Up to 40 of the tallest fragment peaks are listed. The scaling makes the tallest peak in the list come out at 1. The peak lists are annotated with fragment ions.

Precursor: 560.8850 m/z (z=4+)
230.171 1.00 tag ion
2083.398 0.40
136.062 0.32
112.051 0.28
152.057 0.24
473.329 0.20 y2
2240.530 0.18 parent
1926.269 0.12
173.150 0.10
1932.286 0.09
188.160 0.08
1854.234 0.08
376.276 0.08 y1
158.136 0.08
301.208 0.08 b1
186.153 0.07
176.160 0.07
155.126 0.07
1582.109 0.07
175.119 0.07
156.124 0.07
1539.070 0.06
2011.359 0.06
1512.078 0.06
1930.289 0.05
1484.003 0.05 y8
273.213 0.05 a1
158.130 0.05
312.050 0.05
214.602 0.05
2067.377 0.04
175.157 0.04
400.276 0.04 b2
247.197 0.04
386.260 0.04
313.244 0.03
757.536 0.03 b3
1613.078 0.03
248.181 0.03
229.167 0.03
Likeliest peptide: (tmt)-AVK(tmt)APGAK(tmt)K(tmt)PK(tmt)
Confidence: 90%
Competing matches: none
Modified residues: a TMT 6/10/11-plex tag on the N-terminus, a TMT 6/10/11-plex tag on K3, a TMT 6/10/11-plex tag on K8, a TMT 6/10/11-plex tag on K9 and a TMT 6/10/11-plex tag on K11
Formula: C90[13C]20H191N20[15N]5O22
Bonds covered: 5 of 10
Source protein: Insulinoma-associated protein 1 (INSM1, Q01101)
Residues: 214-224
Taxon: Homo sapiens

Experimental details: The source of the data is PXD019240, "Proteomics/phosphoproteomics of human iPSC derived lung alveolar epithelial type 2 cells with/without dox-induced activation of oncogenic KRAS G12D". The sample originates from Homo sapiens. The sample: strain: iPSC line with NKX2-1 GFP and SFTPC tdTomato reporters; material: iPSC-derived alveolar epithelial type 2 cells; genotype: doxycycline-inducible KRAS G12D in AAVS1; extract: phosphopeptide enrichment; tmt mix: doxycycline vs vehicle. Proteins were cut into peptides with trypsin. Instrument of acquisition: Q Exactive HF-X. Fragments with a clear isotope pattern were recalculated as singly charged ions.